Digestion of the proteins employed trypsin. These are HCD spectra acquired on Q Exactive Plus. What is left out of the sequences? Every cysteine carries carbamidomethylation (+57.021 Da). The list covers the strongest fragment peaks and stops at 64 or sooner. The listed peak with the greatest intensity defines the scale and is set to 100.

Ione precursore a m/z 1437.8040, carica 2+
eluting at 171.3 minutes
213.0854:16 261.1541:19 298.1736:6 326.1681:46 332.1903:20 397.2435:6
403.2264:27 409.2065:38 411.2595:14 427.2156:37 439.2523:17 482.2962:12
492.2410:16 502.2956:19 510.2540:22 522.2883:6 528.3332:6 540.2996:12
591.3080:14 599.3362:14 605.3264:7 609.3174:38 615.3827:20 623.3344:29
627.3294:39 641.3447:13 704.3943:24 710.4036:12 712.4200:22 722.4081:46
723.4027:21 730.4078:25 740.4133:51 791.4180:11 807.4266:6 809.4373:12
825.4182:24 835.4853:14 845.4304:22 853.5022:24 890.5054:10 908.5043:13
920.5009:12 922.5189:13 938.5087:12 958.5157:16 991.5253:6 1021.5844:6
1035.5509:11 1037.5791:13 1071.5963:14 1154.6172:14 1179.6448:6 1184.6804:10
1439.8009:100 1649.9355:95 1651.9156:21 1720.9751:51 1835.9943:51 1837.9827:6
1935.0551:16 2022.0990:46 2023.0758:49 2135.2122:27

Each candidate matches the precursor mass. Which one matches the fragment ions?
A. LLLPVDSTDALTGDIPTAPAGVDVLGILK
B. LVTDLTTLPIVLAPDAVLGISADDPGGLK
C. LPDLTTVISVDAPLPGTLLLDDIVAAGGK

The answer is C. The number of matched b and y ions is 0 for A, 0 for B and 23 for C.

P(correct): 99%
Ions assigned:
| m/z | ion |
|---|---|
| 261.15 | y3 |
| 332.19 | y4 |
| 403.23 | y5 |
| 502.30 | y6 |
| 615.38 | y7 |
| 730.41 | y8 |
| 845.43 | y9 |
| 958.52 | y10 |
| 1071.60 | y11 |
| 1184.68 | y12 |
| 1439.80 | y15 |
| 1649.94 | y17 |
| 1720.98 | y18 |
| 1835.99 | y19 |
| 1935.06 | y20 |
| 2022.10 | y21 |
| 326.17 | b3 |
| 439.25 | b4 |
| 540.30 | b5 |
| 641.34 | b6 |
| 740.41 | b7 |
| 853.50 | b8 |
| 1154.62 | b11 |
| 522.29 | b5-H2O |
| 623.33 | b6-H2O |
| 722.41 | b7-H2O |
| 835.49 | b8-H2O |
| 922.52 | b9-H2O |
| 1021.58 | b10-H2O |
| 298.17 | a3 |
| 411.26 | a4 |
| 712.42 | a7 |
| 213.09 | int PD |
| 427.22 | int PDLT |
| 482.30 | int PGTLL |
| 627.33 | int PDLTTV |